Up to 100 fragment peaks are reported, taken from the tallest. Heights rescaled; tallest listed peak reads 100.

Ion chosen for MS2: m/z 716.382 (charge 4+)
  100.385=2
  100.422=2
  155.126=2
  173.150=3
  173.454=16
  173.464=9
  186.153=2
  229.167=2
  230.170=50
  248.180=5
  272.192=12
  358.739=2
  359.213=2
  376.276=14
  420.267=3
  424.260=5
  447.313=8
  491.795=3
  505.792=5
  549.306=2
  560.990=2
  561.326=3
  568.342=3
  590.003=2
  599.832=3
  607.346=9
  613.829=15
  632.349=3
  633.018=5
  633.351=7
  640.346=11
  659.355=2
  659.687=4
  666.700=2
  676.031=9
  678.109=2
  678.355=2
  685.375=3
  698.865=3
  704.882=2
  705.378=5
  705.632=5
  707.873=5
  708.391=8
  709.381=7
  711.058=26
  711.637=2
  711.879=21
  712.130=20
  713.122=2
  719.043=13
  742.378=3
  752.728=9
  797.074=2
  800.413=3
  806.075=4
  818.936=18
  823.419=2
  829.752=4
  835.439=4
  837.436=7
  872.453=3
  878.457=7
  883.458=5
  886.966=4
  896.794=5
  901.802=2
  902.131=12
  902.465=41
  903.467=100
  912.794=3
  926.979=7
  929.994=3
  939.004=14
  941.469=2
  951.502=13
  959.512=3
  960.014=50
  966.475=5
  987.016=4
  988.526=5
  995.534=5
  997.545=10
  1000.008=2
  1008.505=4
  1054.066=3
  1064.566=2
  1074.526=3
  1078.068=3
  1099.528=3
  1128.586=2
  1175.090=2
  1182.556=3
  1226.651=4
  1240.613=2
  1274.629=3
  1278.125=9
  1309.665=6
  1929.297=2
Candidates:
1. [+229.1629]-EK[+229.1629]MYSEPK[+229.1629]SEEETC[+57.0215]AK[+229.1629] (confidence 99%)
Modifications: a TMT 6/10/11-plex tag on the N-terminus, a TMT 6/10/11-plex tag on K2, a TMT 6/10/11-plex tag on K8, carbamidomethylation on C14 and a TMT 6/10/11-plex tag on K16
Formula: C112[13C]16H208N24[15N]4O40S2
Backbone bonds with an ion: 14 of 15
Order taken from the database: P7-K8
Annotation: 230.170 (cleaved tag), 711.879 (p-H2O⁴⁺), 712.130 (p-NH3⁴⁺), 818.936 (y10²⁺), 613.829 (b6²⁺), 376.276 (y1), 719.043 (b12³⁺), 676.031 (b11³⁺), 752.728 (b13³⁺), 607.346 (y3), 447.313 (y2), 708.391 (y4), 633.351 (b10³⁺ M+1), 926.979 (y12²⁺), 837.436 (y5), 966.475 (y6), 883.458 (y11²⁺), 633.018 (b10³⁺), 424.260 (b3²⁺), 505.792 (b4²⁺), 1008.505 (y13²⁺), 1226.651 (b6), 835.439 (y15³⁺), 806.075 (b14³⁺), 829.752 (b15³⁺), 1078.068 (b12²⁺), 561.326 (b8³⁺ M+1), 1182.556 (y8), 358.739 (b2²⁺), 359.213 (b1), 549.306 (b5²⁺), 590.003 (b9³⁺), 560.990 (b8³⁺), 1128.586 (b13²⁺)

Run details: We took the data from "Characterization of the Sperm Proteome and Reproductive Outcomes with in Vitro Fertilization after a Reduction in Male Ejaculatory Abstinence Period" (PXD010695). The sample under study is from Homo sapiens. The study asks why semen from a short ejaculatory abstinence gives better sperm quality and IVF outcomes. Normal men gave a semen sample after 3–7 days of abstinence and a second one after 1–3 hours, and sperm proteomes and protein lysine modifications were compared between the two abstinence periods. Experimental condition: material: sperm from semen; clinical group: normal. Enzyme used for proteolysis: trypsin. Mass spectrometer Orbitrap Fusion, fragmentation HCD.